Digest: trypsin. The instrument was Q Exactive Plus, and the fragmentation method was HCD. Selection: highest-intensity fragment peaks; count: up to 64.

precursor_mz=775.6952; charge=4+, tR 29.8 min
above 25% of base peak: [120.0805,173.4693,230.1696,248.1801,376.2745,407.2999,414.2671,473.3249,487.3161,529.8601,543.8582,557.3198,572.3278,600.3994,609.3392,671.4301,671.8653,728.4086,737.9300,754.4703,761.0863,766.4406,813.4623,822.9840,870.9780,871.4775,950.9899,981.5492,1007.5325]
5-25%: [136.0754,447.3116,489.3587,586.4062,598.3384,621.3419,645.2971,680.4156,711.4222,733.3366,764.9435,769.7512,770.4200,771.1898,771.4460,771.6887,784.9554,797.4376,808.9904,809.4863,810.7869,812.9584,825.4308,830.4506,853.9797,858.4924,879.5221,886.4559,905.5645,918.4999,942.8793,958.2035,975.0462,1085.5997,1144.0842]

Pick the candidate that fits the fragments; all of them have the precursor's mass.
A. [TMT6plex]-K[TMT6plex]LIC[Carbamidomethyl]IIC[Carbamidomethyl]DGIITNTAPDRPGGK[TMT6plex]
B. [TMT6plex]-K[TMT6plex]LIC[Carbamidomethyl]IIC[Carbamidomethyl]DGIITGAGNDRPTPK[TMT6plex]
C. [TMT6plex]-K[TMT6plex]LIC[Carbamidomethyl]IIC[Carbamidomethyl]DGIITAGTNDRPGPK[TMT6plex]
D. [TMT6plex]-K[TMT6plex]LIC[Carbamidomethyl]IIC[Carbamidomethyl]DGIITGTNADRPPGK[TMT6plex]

The answer is B. Totals of matched b and y ions: 20 for A, 23 for B, 21 for C and 19 for D.

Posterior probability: 0.99
Ions assigned: 230.17 [whole tag] | 376.27 [y1] | 407.30 [b3²⁺] | 414.27 [y5²⁺] | 473.32 [y2] | 487.32 [b4²⁺] | 543.86 [b5²⁺] | 557.32 [y8²⁺] | 600.40 [b6²⁺] | 621.34 [y10²⁺] | 671.43 [y4] | 671.87 [y11²⁺] | 680.42 [b7²⁺] | 728.41 [y12²⁺] | 737.93 [b8²⁺] | 766.44 [b9²⁺] | 771.19 [prec-H2O⁴⁺] | 771.45 [prec-NH3⁴⁺] | 784.96 [y13²⁺] | 813.46 [y14²⁺] | 822.98 [b10²⁺] | 870.98 [y15²⁺] | 871.48 [y15²⁺ 13C] | 879.52 [b11²⁺] | 950.99 [y16²⁺] | 1007.53 [y17²⁺] | 1144.08 [y19²⁺]